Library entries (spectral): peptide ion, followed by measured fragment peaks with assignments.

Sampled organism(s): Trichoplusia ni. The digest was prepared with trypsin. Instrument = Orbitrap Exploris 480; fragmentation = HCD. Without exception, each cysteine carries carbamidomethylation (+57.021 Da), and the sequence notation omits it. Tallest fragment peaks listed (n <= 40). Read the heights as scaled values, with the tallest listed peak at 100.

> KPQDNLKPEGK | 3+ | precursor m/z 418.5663
129.102;100 [y(1)-H2O]
130.086;15 [y(1)-NH3]
136.076;5
145.098;4
147.113;17 [y(1)]
198.124;4
199.108;5 [internal PE-CO]
204.134;28 [y(2)]
215.619;9 [y(4)++]
226.119;8 [b(4)-H2O++]
227.103;10 [internal PE]
251.150;9
284.124;4 [internal PEG]
302.136;5
315.166;6 [y(3)-H2O]
341.146;7 [internal PQD]
354.712;5
373.191;4
375.869;8 [y(10)+++]
386.703;22
394.211;6
412.220;4 [y(4)-H2O]
430.229;49 [y(4)]
455.189;5 [internal PQDN]
469.242;7 [b(4)]
505.767;4 [y(9)-H2O++]
506.263;6 [y(9)-NH3++]
514.772;5 [y(9)++]
540.274;5
545.782;6 [b(10)-NH3++]
558.325;9 [y(5)]
563.298;36 [y(10)++]
566.253;7 [b(5)-NH3]
583.283;5 [b(5)]
668.374;6 [a(6)]
679.343;9 [b(6)-NH3]
696.365;16 [b(6)]
699.342;7
900.476;13 [y(8)]
1028.535;5 [y(9)]
Confidence: very strong, 99%

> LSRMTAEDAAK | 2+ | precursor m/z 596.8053
129.102;44 [y(1)-H2O]
130.086;32 [y(1)-NH3]
147.113;55 [y(1)]
200.139;7 [y(2)-H2O]
201.123;4 [b(2)]
218.150;28 [y(2)]
267.109;2
289.187;27 [y(3)]
310.115;4
343.234;3
357.225;5 [b(3)]
380.193;4
404.214;7 [y(4)]
452.712;19 [b(8)++]
465.723;2
470.144;2
488.229;4 [b(9)++]
587.797;10 [parent-H2O++]
589.314;4 [b(5)]
604.294;2 [y(6)]
660.352;7 [b(6)]
705.341;3 [y(7)]
722.420;11
761.398;4 [a(7)]
789.392;13 [b(7)]
791.337;5
806.422;3
832.435;4
836.385;5 [y(8)]
862.371;2
882.451;3
886.409;4 [b(8)-H2O]
904.418;100 [b(8)]
947.459;4 [a(9)]
975.456;45 [b(9)]
1018.498;29 [a(10)]
1028.484;2 [b(10)-H2O]
1046.493;42 [b(10)]
1063.518;4
1064.507;7
Confidence: very strong, 99%

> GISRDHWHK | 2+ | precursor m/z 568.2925
129.102;23 [y(1)-H2O]
130.065;5
130.086;14 [y(1)-NH3]
143.118;22 [a(2)]
147.113;21 [y(1)]
156.077;25
159.091;20 [imm(W)]
248.150;5
266.161;30 [y(2)-H2O]
284.171;48 [y(2)]
296.150;7 [internal HW-CO]
324.145;15 [internal HW]
412.711;10
414.245;6 [b(4)]
416.711;4
426.708;8 [b(7)++]
457.286;5
470.250;10 [y(3)]
472.235;6
472.731;5
481.240;53
486.232;5 [b(8)-H2O++]
495.238;32 [b(8)++]
504.243;39
529.272;38 [b(5)]
559.285;34 [parent-H2O++]
607.309;9 [y(4)]
638.337;13 [a(6)]
666.332;60 [b(6)]
807.392;7
808.420;10
824.416;66 [a(7)]
834.400;6 [b(7)-H2O]
852.410;100 [b(7)]
870.421;5
948.446;6 [y(7)-NH3]
961.474;7 [a(8)]
965.467;6 [y(7)]
989.469;19 [b(8)]
1007.479;15
Confidence: very strong, 99%